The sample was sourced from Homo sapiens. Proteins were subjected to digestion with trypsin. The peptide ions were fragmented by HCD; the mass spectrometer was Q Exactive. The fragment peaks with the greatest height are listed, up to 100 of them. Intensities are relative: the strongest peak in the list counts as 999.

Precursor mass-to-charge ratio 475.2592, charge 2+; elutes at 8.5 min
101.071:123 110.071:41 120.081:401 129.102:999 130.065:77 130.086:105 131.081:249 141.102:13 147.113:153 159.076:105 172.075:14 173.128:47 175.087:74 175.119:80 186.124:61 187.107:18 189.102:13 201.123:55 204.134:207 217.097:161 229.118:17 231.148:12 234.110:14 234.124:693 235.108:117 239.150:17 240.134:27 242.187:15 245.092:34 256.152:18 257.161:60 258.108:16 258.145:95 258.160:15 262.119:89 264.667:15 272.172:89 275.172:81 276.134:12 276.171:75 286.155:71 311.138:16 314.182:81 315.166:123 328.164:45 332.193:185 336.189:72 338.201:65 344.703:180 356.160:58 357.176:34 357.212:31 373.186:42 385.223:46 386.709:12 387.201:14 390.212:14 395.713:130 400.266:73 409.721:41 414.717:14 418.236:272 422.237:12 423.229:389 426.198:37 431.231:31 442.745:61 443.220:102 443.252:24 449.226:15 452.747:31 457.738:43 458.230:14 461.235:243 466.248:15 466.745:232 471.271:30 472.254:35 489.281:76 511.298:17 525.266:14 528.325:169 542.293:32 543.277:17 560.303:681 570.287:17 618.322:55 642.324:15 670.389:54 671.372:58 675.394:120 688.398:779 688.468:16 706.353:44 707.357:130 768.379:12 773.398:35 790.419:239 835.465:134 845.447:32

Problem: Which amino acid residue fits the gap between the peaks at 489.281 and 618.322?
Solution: That is a gap of 129.041, so it matches glutamate (E) (residue mass 129.043).

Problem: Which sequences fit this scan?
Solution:
1. NFKVEQGK (99%)

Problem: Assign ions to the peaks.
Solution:
101.071 imm Q
120.081 imm F
129.102 y1-H2O
130.086 y1-NH3
147.113 y1
186.124 y2-H2O
187.107 y2-NH3
201.123 internal-VE-CO
204.134 y2
229.118 internal-VE
234.124 a2
245.092 b2-NH3
258.108 internal-EQ
262.119 b2
276.171 internal-FK
314.182 y3-H2O
315.166 y3-NH3
332.193 y3
336.189 y6-NH3²⁺
344.703 y6²⁺
357.176 internal-VEQ
357.212 internal-KVE
373.186 b3-NH3
390.212 b3
409.721 y7-NH3²⁺
418.236 y7²⁺
443.220 y4-H2O
461.235 y4
466.248 parent-H2O²⁺
466.745 parent-NH3²⁺
471.271 b4-H2O
472.254 b4-NH3
489.281 b4
542.293 y5-H2O
543.277 y5-NH3
560.303 y5
618.322 b5
670.389 y6-H2O
671.372 y6-NH3
688.398 y6
835.465 y7

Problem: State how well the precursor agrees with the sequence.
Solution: Calc. m/z 475.2587, error +1.0 ppm.